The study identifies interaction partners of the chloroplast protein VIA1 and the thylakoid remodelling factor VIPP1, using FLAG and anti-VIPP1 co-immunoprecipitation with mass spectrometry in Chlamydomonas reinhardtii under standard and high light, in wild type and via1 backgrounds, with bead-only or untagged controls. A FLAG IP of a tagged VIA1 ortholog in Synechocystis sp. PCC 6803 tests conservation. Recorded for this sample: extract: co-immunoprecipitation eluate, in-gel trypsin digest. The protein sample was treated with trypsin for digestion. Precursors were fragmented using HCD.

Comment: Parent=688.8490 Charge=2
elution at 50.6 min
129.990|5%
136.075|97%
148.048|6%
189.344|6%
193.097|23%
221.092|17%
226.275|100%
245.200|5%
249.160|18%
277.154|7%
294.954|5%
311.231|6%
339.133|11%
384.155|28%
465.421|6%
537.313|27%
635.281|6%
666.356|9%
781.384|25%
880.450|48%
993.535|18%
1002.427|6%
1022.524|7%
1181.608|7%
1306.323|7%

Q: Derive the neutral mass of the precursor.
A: 1375.683 Da; that is (m/z − 1.00728) times 2.

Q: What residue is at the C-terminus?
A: The residue is lysine (K).

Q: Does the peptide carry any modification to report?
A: None to report.

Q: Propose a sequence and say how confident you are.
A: GYYIVDEPHGVK
Confidence in the match: very high
Alternatives: none close

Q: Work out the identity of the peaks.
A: imm. Y at 136.075 | a2 at 193.097 | b2 at 221.092 | YI-CO internal at 249.160 | YI internal at 277.154 | b3 at 384.155 | y5 at 537.313 | y6 at 666.356 | y7 at 781.384 | y8 at 880.450 | y9 at 993.535

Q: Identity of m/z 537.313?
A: The ion y5 accounts for m/z 537.313: the last 5 residues (PHGVK), charge 1+.

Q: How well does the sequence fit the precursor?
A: We calculate m/z 688.8459, so the error is +4.5 ppm.

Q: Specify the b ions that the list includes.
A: b2 and b3.

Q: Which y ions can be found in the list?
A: y5, y6, y7, y8 and y9.